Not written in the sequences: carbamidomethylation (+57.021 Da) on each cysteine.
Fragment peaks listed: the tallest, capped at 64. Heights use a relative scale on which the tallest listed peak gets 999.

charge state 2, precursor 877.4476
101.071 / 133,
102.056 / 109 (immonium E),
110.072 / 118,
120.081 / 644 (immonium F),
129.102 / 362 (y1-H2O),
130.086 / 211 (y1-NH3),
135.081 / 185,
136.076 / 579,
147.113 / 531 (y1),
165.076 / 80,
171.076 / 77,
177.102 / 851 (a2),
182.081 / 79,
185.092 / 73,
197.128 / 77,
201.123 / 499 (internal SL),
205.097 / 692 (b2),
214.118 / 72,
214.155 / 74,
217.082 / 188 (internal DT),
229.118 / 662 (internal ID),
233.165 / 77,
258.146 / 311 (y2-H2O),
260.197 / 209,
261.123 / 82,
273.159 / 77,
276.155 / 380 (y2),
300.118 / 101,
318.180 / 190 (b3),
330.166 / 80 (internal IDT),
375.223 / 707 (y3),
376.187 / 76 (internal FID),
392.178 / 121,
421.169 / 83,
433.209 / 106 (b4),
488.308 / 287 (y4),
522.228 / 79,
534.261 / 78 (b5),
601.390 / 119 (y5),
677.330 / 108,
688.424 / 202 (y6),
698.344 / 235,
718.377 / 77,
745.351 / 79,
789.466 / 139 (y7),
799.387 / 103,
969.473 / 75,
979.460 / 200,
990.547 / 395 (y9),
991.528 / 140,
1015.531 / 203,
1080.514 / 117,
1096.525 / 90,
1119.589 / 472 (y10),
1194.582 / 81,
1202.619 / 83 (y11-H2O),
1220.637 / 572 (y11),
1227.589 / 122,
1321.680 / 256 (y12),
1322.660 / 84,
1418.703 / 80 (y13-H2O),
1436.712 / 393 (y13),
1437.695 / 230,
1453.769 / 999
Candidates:
1. GFIDTTENSTSLIVEK: confident, 99%
Monoisotopic mass: 1752.8782 Da | Mass error: +1.4 ppm | Share of listed intensity explained: 65% | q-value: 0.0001 | From protein: Titin isoform X1 (ttn.2, A0AC58GHF7) | Location: 28186-28201 | Species: Danio rerio | Measured neutral mass: 1752.881 Da | Stretches of unproven order: G1-F2, N8-S9

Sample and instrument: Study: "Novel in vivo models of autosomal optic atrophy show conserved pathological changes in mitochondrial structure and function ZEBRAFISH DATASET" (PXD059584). Sampled organism(s): Danio rerio. Sample conditions: material: larval heads. Protein cleavage by trypsin. The measurements were made on Q Exactive. These are deconvoluted peaks, so an ion of higher charge, the precursor included, can appear at its 1+ m/z.